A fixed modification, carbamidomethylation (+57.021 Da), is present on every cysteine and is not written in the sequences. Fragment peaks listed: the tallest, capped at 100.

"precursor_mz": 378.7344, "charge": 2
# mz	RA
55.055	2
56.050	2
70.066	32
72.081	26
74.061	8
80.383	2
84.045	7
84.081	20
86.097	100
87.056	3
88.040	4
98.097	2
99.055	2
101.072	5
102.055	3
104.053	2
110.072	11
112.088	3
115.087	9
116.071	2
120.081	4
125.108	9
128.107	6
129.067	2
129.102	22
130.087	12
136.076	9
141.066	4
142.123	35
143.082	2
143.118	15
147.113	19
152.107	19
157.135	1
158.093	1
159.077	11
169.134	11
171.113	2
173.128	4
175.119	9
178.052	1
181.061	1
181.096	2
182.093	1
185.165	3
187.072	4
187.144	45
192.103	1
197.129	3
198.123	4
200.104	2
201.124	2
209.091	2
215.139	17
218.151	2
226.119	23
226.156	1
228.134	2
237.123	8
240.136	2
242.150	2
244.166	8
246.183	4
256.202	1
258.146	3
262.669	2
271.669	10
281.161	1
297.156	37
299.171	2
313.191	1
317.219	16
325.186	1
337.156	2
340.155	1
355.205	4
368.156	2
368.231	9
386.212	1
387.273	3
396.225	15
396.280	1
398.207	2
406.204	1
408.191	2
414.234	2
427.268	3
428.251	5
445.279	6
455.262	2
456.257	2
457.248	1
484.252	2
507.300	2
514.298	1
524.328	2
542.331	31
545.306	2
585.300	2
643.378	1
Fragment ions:
mz,ion
147.113,y1
246.183,y2
317.219,y3
445.279,y4
542.331,y5
271.669,y5 2+
643.378,y6
215.139,b2
129.102,y1-H2O
130.087,y1-NH3
427.268,y4-H2O
428.251,y4-NH3
313.191,y6-H2O 2+
197.129,b2-H2O
187.144,a2
143.118,internal-AV-CO
171.113,internal-AV
198.123,internal-PQ-CO
200.104,internal-QA
226.119,internal-PQ
297.156,internal-PQA
299.171,internal-QAV
396.225,internal-PQAV
398.207,internal-TPQA
70.066,imm P
72.081,imm V
74.061,imm T
84.045,imm Q-NH3
84.081,imm K-NH3
86.097,imm L/I
101.072,imm Q
Leading candidate: LTPQAVK, high
PTMs: none; Calculated monoisotopic mass: 755.4541 Da; Precursor mass error: +0.1 ppm; Explained intensity: 65%; Bond coverage: 6 of 6; Protein match: Eukaryotic translation initiation factor 2 subunit 1 (EIF2S1, P05198); Position in protein: 184-190; Observed mass: 755.454 Da; Order taken from the database: none

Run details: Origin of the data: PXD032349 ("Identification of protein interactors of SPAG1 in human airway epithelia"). The sample derives from Homo sapiens. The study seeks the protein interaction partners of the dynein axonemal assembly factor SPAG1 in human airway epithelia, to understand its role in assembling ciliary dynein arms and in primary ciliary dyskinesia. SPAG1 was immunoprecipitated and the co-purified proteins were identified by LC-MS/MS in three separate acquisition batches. The peptides come from proteins digested with trypsin. Spectra were recorded on Q Exactive HF using HCD fragmentation.